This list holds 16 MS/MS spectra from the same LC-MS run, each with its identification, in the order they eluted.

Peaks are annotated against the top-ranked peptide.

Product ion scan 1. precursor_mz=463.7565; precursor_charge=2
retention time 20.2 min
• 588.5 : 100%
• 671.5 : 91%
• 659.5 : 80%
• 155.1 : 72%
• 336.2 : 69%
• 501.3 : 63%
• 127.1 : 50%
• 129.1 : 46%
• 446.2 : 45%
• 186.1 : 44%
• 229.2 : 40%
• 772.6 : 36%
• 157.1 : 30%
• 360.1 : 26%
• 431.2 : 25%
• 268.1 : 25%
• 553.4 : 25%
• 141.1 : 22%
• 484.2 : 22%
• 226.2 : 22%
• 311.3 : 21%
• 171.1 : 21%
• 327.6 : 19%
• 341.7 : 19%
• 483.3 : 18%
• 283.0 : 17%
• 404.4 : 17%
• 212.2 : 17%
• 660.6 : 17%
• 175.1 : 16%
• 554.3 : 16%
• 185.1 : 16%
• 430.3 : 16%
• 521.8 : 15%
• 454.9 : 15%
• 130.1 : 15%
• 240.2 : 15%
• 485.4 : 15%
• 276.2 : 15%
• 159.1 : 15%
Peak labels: 127.1 is a2, 155.1 is b2, 157.1 is y1-H2O, 175.1 is y1, 240.2 is a3, 268.1 is b3, 276.2 is y2, 404.4 is y3, 454.9 is prec-H2O^2+, 483.3 is y4-H2O, 501.3 is y4, 588.5 is y5, 659.5 is y6, 660.6 is y6 isotope, 772.6 is y7
Putative peptide: GPLASPQTR (prob. 99%)

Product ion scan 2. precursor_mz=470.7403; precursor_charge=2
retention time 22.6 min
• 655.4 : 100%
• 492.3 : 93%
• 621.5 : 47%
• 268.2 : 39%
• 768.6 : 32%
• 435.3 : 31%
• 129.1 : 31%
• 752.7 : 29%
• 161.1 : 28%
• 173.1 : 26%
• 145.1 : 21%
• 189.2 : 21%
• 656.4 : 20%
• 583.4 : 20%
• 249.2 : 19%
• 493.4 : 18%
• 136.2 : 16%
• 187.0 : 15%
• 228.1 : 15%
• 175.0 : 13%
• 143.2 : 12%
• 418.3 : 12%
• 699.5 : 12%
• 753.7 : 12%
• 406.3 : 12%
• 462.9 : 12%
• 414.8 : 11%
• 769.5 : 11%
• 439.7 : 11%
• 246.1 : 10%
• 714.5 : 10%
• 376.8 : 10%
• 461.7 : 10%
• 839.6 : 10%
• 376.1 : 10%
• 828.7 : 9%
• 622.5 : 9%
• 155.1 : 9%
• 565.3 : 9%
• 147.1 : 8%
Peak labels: 136.2 is Imm-Y, 145.1 is a2, 155.1 is b2-H2O, 173.1 is b2, 175.0 is y1, 268.2 is b3-H2O, 435.3 is y7^2+, 461.7 is prec-H2O^2+, 492.3 is y4, 493.4 is y4 isotope, 655.4 is y5, 656.4 is y5 isotope, 768.6 is y6, 769.5 is y6 isotope
Putative peptide: ATLYSTER (prob. 99%)

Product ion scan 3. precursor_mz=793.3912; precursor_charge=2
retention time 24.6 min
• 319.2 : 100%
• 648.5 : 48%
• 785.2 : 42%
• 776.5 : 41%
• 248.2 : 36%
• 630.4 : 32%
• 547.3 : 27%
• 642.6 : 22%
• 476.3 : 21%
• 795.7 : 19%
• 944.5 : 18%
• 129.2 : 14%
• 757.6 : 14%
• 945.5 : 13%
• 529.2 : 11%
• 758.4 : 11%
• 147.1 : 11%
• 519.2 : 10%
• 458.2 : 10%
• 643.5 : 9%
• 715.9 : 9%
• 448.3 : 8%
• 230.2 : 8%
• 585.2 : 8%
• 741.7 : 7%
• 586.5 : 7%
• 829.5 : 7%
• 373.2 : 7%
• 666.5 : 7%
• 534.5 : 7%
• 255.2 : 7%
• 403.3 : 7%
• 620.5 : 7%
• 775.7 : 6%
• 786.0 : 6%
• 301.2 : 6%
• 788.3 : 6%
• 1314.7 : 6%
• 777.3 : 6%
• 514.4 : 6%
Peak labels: 129.2 is a1, 255.2 is y2-NH3, 642.6 is y6, 643.5 is y6 isotope, 757.6 is y7, 829.5 is b6, 944.5 is b7, 945.5 is b7 isotope, 1314.7 is b11
Putative peptide: RHYEQDDASVLPR (prob. 90%)

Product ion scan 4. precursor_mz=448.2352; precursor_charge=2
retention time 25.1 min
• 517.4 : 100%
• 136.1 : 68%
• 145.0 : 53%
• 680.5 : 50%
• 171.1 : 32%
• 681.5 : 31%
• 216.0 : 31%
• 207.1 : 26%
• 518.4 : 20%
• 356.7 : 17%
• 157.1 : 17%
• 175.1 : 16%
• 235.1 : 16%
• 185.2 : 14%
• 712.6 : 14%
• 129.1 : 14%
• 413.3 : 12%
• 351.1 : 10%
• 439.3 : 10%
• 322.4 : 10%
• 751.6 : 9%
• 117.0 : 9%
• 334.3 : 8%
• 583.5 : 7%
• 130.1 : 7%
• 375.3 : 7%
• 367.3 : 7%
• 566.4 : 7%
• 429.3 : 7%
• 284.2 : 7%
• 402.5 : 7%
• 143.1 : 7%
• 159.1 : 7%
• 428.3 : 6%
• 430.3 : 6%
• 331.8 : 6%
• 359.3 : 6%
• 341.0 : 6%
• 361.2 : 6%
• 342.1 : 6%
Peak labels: 117.0 is a2, 136.1 is Imm-Y, 145.0 is b2, 157.1 is y1-H2O, 175.1 is y1, 216.0 is b3, 351.1 is a4, 359.3 is y3, 361.2 is b4-H2O, 428.3 is y4-H2O, 429.3 is y4-NH3, 439.3 is prec-H2O^2+, 517.4 is y5, 518.4 is y5 isotope, 680.5 is y6, 751.6 is y7
Putative peptide: SGAYASALR (prob. 99%)

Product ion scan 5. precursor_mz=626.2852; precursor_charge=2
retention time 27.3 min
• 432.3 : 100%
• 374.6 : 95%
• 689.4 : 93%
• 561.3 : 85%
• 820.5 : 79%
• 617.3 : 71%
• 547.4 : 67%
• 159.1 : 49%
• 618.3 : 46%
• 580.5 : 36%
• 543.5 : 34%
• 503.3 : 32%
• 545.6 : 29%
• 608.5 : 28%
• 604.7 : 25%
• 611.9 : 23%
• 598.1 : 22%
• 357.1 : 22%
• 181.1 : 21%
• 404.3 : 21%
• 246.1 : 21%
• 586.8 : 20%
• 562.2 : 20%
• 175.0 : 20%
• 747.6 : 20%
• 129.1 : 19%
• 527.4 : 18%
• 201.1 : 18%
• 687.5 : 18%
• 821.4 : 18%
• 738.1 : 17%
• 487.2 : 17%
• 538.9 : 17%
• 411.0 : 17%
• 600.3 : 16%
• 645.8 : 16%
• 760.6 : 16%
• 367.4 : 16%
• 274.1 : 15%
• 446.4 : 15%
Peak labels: 246.1 is b3, 404.3 is a4, 411.0 is y6^2+ or b7^2+, 432.3 is y3 or b4, 547.4 is y8^2+, 561.3 is y4, 562.2 is y4 isotope, 598.1 is y9^2+, 617.3 is prec-H2O^2+, 689.4 is y5, 820.5 is y6, 821.4 is y6 isotope
Putative peptide: GTSWMKEPC[Carbamidomethyl]R (prob. 99%)

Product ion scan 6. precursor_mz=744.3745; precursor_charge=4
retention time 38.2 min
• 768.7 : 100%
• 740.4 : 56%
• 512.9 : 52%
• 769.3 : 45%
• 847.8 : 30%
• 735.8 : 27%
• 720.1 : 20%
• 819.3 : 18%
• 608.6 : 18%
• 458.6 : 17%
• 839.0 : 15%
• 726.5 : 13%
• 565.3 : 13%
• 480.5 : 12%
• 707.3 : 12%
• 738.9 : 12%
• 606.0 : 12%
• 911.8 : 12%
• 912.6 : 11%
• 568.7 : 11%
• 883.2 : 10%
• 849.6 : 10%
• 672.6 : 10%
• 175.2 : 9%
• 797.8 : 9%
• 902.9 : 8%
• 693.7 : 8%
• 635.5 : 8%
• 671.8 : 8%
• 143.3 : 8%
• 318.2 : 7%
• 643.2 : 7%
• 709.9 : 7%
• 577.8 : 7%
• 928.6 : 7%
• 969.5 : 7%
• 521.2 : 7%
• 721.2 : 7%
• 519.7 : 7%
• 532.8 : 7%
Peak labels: 175.2 is y1, 512.9 is y14^3+, 606.0 is b12^2+, 726.5 is y22^3+, 740.4 is prec-H2O^4+, 768.7 is y14^2+, 769.3 is b16^2+ or y23^3+, 819.3 is y15^2+, 847.8 is y16^2+, 883.2 is y17^2+, 911.8 is y18^2+, 912.6 is b8, 969.5 is b9
Putative peptide: FDAQAHELGLAGAGTPPPKAENSEKPGER (prob. 99%)

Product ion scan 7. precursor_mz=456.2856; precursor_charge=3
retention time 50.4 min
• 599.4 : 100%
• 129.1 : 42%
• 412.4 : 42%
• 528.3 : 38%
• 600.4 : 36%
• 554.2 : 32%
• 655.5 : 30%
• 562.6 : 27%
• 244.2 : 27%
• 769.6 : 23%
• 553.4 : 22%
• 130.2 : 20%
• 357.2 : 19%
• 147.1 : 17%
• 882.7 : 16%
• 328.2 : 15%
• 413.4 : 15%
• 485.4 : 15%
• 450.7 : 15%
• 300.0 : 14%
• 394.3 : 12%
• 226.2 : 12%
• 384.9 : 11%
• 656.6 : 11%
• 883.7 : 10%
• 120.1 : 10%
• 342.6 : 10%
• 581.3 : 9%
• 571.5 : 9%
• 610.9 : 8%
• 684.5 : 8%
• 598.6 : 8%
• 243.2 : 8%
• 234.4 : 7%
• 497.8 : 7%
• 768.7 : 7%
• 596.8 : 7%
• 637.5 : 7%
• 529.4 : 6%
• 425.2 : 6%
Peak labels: 129.1 is y1-H2O, 147.1 is y1, 226.2 is y2-H2O, 243.2 is y4^2+, 244.2 is y2, 328.2 is y6^2+, 357.2 is y3, 384.9 is y7^2+, 450.7 is prec-H2O^3+, 485.4 is y4, 528.3 is b4, 529.4 is b4 isotope, 553.4 is b10-H2O^2+, 562.6 is b10^2+, 598.6 is y5, 599.4 is b5, 600.4 is b5 isotope, 655.5 is y6, 656.6 is y6 isotope, 768.7 is y7, 769.6 is b7, 882.7 is b8, 883.7 is b8 isotope
Putative peptide: ERLEALGLKLPK (prob. 99%)

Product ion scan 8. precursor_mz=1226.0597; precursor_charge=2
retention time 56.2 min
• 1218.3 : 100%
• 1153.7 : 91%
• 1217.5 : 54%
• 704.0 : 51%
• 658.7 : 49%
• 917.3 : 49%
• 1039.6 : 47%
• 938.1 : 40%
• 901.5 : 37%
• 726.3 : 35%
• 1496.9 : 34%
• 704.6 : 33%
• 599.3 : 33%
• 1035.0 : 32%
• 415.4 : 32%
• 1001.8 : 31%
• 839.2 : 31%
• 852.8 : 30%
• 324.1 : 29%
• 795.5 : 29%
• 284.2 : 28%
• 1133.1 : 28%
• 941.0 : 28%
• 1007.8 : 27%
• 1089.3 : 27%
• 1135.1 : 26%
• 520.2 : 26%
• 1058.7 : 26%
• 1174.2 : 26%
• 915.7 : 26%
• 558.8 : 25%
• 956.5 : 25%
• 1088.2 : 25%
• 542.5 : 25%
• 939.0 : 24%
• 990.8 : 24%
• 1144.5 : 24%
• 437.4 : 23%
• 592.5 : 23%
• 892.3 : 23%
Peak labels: 284.2 is y2, 415.4 is y3, 437.4 is b4, 658.7 is y5, 892.3 is y15-H2O^2+, 1058.7 is y18^2+, 1217.5 is prec-H2O^2+, 1496.9 is b13
Putative peptide: GFMTTIHSYTNDQPSLDQMHK (prob. 90%)

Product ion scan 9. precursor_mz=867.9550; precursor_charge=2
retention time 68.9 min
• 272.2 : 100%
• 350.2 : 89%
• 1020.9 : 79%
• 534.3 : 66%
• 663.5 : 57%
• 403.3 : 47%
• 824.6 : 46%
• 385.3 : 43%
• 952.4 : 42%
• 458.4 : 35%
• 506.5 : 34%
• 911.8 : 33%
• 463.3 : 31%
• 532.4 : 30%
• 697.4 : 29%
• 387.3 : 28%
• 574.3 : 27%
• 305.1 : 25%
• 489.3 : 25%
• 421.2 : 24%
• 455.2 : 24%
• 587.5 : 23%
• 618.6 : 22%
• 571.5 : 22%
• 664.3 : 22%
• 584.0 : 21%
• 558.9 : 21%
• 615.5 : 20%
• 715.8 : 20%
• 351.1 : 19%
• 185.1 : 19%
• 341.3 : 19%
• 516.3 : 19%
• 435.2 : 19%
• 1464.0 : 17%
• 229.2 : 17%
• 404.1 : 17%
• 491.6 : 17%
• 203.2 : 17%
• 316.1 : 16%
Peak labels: 272.2 is y2, 387.3 is y3, 458.4 is b5, 697.4 is b7-H2O, 824.6 is y7, 911.8 is b9, 1020.9 is y9, 1464.0 is b14
Putative peptide: LGADTQEPVPINLDPR (prob. 90%)

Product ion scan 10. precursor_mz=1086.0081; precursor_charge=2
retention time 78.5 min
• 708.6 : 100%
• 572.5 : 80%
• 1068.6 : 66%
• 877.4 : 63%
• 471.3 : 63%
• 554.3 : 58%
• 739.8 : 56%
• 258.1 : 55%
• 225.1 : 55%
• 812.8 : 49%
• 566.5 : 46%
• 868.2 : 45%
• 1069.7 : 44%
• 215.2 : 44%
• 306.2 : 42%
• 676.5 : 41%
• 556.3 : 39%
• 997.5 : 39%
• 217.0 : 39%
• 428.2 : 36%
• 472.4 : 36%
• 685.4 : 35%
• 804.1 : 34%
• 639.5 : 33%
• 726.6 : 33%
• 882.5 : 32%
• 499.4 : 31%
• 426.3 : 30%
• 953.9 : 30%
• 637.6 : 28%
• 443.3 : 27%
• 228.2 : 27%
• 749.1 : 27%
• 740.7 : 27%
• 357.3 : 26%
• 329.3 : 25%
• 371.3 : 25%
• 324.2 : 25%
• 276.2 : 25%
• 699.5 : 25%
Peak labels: 225.1 is b2, 306.2 is y3, 324.2 is b3, 443.3 is a4, 471.3 is b4, 499.4 is b10^2+, 554.3 is b5-H2O, 572.5 is b5, 882.5 is b9, 997.5 is b10, 1068.6 is b11, 1069.7 is b11 isotope
Putative peptide: HSVFTPAAADAPC[Carbamidomethyl]AVQELTDA (prob. 99%)

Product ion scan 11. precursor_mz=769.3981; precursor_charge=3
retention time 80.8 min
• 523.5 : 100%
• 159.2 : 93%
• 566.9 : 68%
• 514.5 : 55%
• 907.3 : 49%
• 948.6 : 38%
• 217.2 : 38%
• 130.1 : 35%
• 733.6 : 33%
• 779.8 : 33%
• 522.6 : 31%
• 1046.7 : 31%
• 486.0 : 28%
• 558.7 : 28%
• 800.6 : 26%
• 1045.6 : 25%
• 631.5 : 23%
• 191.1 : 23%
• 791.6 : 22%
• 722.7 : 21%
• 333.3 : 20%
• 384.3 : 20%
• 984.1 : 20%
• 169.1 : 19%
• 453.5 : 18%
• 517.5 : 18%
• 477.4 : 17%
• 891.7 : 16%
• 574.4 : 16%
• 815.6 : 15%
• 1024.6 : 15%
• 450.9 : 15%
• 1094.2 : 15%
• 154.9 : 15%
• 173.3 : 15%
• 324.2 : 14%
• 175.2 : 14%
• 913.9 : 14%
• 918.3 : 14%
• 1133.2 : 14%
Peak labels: 159.2 is Imm-W, 175.2 is y1, 191.1 is a2, 333.3 is y3, 514.5 is y11-H2O^2+, 517.5 is y5 or b5, 523.5 is y11^2+, 566.9 is y12^2+, 631.5 is b12^2+, 733.6 is y7, 891.7 is y9, 948.6 is y10, 1045.6 is y11
Putative peptide: AFKGLDAITAWSPGSASEALASR (prob. 90%)

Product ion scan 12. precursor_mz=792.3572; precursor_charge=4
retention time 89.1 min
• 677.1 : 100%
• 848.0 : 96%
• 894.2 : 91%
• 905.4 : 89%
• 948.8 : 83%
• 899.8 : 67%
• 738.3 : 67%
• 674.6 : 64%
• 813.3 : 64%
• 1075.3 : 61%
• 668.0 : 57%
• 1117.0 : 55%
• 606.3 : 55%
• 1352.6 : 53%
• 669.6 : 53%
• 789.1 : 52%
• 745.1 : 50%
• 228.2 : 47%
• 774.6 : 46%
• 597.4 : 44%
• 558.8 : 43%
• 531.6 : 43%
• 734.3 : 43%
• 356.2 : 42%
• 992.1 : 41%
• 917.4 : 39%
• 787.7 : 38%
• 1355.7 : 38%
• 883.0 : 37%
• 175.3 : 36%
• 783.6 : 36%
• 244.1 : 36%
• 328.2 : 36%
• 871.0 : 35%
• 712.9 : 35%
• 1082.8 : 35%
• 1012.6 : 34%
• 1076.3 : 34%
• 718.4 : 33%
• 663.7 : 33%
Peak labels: 175.3 is y1, 228.2 is b3, 356.2 is b5, 787.7 is b17^2+, 848.0 is y14^2+, 899.8 is y24^3+, 1352.6 is y11
Putative peptide: GAVGADPTMGDGC[Carbamidomethyl]GILTQIPHGFFSEEC[Carbamidomethyl]SR (prob. 90%)

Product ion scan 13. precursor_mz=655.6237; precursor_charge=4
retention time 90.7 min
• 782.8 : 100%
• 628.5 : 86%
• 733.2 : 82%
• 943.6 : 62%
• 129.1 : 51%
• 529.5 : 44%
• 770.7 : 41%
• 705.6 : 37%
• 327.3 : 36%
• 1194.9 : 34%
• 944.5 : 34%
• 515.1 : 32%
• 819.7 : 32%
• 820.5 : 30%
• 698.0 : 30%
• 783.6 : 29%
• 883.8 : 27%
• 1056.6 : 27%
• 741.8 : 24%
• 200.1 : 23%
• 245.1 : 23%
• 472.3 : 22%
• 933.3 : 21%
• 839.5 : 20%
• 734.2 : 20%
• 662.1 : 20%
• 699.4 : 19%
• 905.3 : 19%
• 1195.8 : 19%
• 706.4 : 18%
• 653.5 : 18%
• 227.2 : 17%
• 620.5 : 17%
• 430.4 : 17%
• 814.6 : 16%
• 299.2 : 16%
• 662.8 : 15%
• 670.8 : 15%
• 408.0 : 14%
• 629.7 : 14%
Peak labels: 129.1 is a1 or y1-H2O, 408.0 is b7^2+, 430.4 is y4, 472.3 is b8^2+, 515.1 is b4, 529.5 is y5, 628.5 is y6 or b5, 662.1 is y12^2+, 699.4 is b6, 733.2 is y14^2+, 741.8 is y7, 782.8 is y15^2+, 814.6 is b7, 839.5 is y16^2+, 883.8 is b16^2+, 943.6 is b8, 944.5 is b8 isotope, 1056.6 is b9, 1194.9 is y11, 1195.8 is y11 isotope
Putative peptide: RNDELADEIVAAKPENLLVVAVLK (prob. 99%)

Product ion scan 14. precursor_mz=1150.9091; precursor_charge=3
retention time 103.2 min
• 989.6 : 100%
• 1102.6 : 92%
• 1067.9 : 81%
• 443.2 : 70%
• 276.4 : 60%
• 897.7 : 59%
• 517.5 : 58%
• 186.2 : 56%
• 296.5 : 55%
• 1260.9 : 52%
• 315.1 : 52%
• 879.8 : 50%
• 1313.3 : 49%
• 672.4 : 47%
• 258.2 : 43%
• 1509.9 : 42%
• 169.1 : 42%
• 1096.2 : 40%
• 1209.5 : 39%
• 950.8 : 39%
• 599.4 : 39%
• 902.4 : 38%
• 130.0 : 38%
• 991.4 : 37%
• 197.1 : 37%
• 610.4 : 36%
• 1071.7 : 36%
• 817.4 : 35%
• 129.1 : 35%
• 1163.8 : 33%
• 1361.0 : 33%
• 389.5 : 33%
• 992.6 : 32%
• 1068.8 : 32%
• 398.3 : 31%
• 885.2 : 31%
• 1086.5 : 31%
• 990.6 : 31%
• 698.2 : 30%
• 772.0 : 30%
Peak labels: 129.1 is y1-H2O, 186.2 is b2, 276.4 is y2, 315.1 is b3, 389.5 is y3, 443.2 is b5, 517.5 is y5, 817.4 is y7, 989.6 is y9, 990.6 is y9 isotope, 1096.2 is b21^2+, 1102.6 is y10, 1260.9 is y12
Putative peptide: NAEGASWAKPNWPVVANGEIVSALDGNWGALEK (prob. 90%)

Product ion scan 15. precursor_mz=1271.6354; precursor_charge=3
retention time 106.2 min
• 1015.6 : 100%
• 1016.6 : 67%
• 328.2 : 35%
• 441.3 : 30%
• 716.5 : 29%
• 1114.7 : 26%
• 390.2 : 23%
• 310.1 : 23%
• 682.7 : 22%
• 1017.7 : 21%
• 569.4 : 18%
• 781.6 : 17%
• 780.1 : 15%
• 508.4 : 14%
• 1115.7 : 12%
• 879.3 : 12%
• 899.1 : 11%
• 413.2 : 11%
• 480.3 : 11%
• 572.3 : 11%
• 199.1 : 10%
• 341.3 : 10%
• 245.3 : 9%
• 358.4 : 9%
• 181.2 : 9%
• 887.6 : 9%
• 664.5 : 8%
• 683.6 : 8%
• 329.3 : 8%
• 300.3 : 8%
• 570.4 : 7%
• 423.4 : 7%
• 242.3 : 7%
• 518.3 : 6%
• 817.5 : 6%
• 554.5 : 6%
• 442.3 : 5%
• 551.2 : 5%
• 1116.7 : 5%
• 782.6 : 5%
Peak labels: 245.3 is b2, 358.4 is b3, 390.2 is y4, 508.4 is y11^2+, 518.3 is y6, 554.5 is b5-H2O, 572.3 is b5, 716.5 is y8, 817.5 is y9, 887.6 is b16^2+, 1015.6 is y11, 1016.6 is y11 isotope, 1114.7 is y12 or b10
Putative peptide: LMILTQSDPDQDVTSEMLPTEIGALVPTTPTGAGGEK (prob. 90%)

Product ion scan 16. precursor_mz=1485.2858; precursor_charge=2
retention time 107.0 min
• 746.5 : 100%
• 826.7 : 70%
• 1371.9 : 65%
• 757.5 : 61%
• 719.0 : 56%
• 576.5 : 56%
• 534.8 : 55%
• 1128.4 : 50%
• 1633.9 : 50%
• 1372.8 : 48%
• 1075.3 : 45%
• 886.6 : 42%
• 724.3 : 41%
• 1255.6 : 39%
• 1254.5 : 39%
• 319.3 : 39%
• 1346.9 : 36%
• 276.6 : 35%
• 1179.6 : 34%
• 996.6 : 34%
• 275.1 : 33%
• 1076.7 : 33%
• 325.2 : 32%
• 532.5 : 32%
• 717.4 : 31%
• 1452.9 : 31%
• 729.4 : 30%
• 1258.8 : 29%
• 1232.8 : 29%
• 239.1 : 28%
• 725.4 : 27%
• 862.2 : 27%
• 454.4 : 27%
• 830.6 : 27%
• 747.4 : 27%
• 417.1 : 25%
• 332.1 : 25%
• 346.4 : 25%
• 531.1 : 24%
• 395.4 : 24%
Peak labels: 275.1 is y2, 417.1 is b4, 531.1 is b6, 576.5 is y5, 729.4 is a8 or y7-NH3, 746.5 is y7, 747.4 is y7 isotope, 757.5 is b8, 1258.8 is y12, 1371.9 is y13, 1372.8 is y13 isotope
Putative peptide: STDLGGLLDGISNGVQAIQAANQGITSIQK (prob. 90%)

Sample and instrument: Source species: Methylorubrum extorquens PA1. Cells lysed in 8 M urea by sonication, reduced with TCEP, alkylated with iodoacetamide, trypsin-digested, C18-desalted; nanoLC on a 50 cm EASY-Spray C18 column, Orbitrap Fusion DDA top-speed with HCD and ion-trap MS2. Experimental condition: strain: PA1; material: bacterial cells. Enzyme used for proteolysis: trypsin. Instrument used: Orbitrap Fusion. Fragmentation used: HCD. Fragments were measured at unit resolution, so match them within 0.5 m/z.